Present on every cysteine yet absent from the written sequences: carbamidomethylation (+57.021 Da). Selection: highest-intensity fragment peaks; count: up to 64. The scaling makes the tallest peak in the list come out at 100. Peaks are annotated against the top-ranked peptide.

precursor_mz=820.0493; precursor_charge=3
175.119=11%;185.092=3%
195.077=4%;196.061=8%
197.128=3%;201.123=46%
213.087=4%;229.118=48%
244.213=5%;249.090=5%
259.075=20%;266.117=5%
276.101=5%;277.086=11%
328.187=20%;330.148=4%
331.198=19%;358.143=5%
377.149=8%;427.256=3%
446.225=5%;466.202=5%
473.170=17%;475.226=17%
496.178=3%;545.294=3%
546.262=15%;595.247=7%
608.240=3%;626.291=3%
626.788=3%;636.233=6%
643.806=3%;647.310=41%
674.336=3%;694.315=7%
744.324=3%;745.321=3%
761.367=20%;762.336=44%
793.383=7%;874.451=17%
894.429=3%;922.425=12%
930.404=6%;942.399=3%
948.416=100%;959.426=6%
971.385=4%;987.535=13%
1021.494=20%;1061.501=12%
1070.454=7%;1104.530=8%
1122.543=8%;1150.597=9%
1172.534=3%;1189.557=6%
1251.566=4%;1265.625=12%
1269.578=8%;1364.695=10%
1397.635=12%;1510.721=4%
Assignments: 175.119 = y1, 201.123 = a2, 229.118 = b2, 249.090 = internal-TM(ox), 276.101 = internal-M(ox)Q, 328.187 = b3, 377.149 = internal-TM(ox)Q, 427.256 = b4, 466.202 = y8-NH3 2+, 475.226 = y4, 496.178 = internal-DNHE, 546.262 = y5, 626.291 = b11-H2O 2+, 626.788 = b11-H2O 2+ 13C, 647.310 = y6, 744.324 = y7-H2O, 762.336 = y7, 793.383 = b7, 894.429 = a8, 922.425 = b8, 930.404 = y8-H2O, 948.416 = y8, 1021.494 = b9, 1061.501 = y9, 1104.530 = b10-H2O, 1122.543 = b10, 1172.534 = y10-NH3, 1189.557 = y10, 1251.566 = b11-H2O, 1269.578 = b11, 1397.635 = b12, 1510.721 = b13
Sequences that fit:
* DLVVDNHEVTM(ox)QIWDTAGNER - very high
PTMs: oxidation on M11; Precursor mass error: +1.2 ppm; Share of listed intensity explained: 67%; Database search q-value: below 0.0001; Protein match: Small GTPase Rab7A (EHI_192810, A0A8U0WPK6); Position in protein: 48-68; Protein's organism: Entamoeba histolytica
Likely interfering peptide: EM(ox)VDYLISEVDPSK/2 at m/z 820.89, with 277.086 = b2, 331.198 = y3, 446.225 = y4, 545.294 = y5, 674.336 = y6, 761.367 = y7, 874.451 = y8, 987.535 = y9, 1150.597 = y10, 1265.625 = y11, 1364.695 = y12

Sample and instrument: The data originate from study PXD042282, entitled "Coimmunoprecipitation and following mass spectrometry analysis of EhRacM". In terms of species, the sample is from Entamoeba histolytica HM-1:IMSS. The proteins were cleaved with trypsin. Run on Orbitrap Fusion Lumos.